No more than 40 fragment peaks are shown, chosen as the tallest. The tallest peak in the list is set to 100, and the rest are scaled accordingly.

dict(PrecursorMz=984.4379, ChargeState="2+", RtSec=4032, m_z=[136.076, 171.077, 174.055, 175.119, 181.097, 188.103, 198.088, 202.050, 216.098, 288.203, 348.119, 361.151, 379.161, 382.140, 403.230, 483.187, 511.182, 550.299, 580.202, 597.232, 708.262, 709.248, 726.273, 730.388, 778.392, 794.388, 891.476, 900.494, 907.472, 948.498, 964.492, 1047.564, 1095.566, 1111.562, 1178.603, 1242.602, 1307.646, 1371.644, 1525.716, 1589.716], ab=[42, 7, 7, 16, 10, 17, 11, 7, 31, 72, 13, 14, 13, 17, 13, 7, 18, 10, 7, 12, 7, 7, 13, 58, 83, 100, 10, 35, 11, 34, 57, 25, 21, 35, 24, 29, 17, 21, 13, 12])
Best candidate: NTYW[Dioxidation]EMFGLPM[Oxidation]FDLR
Probability correct: 0.80
Alternatives: NTYW[Dioxidation]EM[Oxidation]FGLPMFDLR (0.10)
Precursor neutral mass: 1966.861 Da
Labelled peaks (top candidate): imm(Y) (136.076) | y1 (175.119) | a2 (188.103) | b2-H2O (198.088) | b2 (216.098) | y2 (288.203) | internal W[Dioxidation]E (348.119) | b3-H2O (361.151) | b3 (379.161) | internal YW[Dioxidation] (382.140) | y3 (403.230) | internal TYW[Dioxidation] (483.187) | internal YW[Dioxidation]E (511.182) | y4 (550.299) | b4-NH3 (580.202) | b4 (597.232) | b5-H2O (708.262) | b5-NH3 (709.248) | b5 (726.273) | y6-CH4SO (730.388) | y6 (794.388) | y8-CH4SO (900.494) | y7 (907.472) | y8 (964.492) | y9-CH4SO (1047.564) | y9 (1111.562) | y10-CH4SO (1178.603) | y10 (1242.602) | y11-CH4SO (1307.646) | y11 (1371.644) | y12-CH4SO (1525.716) | y12 (1589.716)

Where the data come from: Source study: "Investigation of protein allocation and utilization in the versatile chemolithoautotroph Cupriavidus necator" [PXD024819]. The sample comes from Cupriavidus necator H16. Sample details: strain: H16 (DSM 428); genome: GCA_000009285.2; material: whole cells; setting: chemostat steady state; medium: minimal medium, ammonium limitation (fructose carbon source); dilution rate: 0.25 per hour. Proteins were proteolysed with trypsin. The fragmentation method was HCD, and the measurements were made on Q Exactive HF.